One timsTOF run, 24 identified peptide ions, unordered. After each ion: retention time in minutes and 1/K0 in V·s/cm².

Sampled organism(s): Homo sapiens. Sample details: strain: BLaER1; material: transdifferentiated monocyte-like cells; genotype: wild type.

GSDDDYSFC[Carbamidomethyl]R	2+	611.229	23.0	0.896
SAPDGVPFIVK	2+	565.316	56.2	0.865
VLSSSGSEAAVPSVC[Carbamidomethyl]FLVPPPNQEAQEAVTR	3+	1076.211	79.4	1.084
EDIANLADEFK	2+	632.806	68.0	0.938
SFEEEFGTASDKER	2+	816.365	29.9	1.068
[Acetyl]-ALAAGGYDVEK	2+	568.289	34.4	0.917
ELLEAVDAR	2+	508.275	37.0	0.845
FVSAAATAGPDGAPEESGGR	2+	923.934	28.3	1.083
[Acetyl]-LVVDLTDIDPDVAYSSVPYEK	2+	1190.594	90.8	1.286
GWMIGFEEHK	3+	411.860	52.6	0.755
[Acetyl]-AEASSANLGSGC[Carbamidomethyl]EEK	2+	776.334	24.3	1.032
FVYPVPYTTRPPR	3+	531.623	48.9	0.852
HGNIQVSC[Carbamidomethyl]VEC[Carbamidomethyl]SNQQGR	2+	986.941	14.4	1.128
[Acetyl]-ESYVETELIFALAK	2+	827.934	92.5	1.119
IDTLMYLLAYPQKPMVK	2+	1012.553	82.7	1.268
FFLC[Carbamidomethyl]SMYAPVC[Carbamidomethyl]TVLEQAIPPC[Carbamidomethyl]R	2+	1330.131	92.9	1.360
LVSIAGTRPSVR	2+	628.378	25.7	0.961
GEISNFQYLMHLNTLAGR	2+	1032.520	78.8	1.234
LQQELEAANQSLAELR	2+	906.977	65.7	1.085
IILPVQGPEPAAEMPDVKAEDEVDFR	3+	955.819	77.3	1.042
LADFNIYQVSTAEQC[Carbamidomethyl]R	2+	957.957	66.9	1.121
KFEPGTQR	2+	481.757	6.2	0.807
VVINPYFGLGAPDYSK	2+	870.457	75.2	1.093
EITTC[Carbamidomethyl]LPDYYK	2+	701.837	53.3	0.963